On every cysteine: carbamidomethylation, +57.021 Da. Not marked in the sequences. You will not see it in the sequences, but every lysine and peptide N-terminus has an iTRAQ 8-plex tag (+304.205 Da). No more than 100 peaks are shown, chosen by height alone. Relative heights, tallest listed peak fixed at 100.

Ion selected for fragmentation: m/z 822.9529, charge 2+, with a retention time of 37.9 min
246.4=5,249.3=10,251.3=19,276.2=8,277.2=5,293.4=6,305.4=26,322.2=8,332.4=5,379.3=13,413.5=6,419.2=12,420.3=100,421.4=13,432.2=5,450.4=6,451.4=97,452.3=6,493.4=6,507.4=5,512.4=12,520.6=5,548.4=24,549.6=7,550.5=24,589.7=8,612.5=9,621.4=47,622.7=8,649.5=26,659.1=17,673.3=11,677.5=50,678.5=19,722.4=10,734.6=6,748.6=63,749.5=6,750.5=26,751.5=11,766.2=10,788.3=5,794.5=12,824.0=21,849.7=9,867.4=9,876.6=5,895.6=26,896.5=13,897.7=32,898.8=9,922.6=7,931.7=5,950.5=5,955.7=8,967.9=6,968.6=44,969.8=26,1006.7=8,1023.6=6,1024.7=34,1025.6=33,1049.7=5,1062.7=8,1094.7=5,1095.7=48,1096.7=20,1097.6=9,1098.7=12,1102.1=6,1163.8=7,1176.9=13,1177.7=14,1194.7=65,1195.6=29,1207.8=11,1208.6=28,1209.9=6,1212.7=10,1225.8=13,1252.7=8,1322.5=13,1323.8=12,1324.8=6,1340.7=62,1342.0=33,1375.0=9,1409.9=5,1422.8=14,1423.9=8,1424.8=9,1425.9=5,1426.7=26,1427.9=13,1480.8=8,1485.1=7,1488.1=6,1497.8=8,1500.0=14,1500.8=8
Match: DQEAFEAVK (99%)
Modifications: only the fixed ones
Formula: C59[13C]14H117N17[15N]2O23
Bond coverage: 8 of 8
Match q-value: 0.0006
Residues the ladder does not order: none
Marked peaks:
mz,ion
420.3,b1
421.4,b1 isotope
451.4,y1
452.3,y1 isotope
520.6,a2
548.4,b2
550.5,y2
621.4,y3
649.5,a3
677.5,b3
678.5,b3 isotope
748.6,b4
749.5,b4 isotope
750.5,y4
751.5,y4 isotope
895.6,b5
896.5,b5 isotope
897.7,y5
898.8,y5 isotope
968.6,y6
969.8,y6 isotope
1006.7,b6-H2O
1024.7,b6
1095.7,b7
1096.7,b7 isotope
1177.7,b8-NH3
1194.7,b8
1195.6,b8 isotope
1207.8,y8-H2O
1225.8,y8

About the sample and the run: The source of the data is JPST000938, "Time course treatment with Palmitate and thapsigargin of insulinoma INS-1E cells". Sample from Rattus rattus. The sample: material: INS-1E insulinoma cells; strain: INS-1E. Digestion of the proteins employed trypsin. Spectra were recorded on LTQ Orbitrap Velos using CID fragmentation. Fragments were measured at unit resolution, so match them within 0.5 m/z.